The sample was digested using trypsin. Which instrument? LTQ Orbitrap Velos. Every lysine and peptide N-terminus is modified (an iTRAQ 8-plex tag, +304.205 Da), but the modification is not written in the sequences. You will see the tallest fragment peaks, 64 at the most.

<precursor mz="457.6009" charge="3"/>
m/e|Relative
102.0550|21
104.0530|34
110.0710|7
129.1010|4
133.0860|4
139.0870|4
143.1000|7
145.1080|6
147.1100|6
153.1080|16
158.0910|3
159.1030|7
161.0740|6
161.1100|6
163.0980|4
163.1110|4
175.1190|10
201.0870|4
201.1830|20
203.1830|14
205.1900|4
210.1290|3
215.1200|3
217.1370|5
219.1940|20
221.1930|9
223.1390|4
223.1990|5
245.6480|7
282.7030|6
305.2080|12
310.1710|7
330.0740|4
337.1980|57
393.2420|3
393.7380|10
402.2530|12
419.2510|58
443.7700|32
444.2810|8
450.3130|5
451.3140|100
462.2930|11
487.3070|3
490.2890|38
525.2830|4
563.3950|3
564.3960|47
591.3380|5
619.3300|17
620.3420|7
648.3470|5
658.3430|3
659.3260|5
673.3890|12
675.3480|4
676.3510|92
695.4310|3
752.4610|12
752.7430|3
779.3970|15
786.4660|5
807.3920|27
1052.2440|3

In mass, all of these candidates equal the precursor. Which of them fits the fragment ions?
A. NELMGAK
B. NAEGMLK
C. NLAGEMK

Candidate B, NAEGMLK. Match counts for b and y ions: 2 for A, 10 for B and 2 for C.

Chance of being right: 99%
Peaks accounted for:
451.3140	y1
564.3960	y2
282.7030	y2(2+)
695.4310	y3
752.4610	y4
419.2510	b1
490.2890	b2
619.3300	b3
676.3510	b4
807.3920	b5
658.3430	b4-H2O
659.3260	b4-NH3
462.2930	a2
591.3380	a3
779.3970	a5
201.0870	AE internal
102.0550	immonium E
104.0530	immonium M
305.2080	tag ion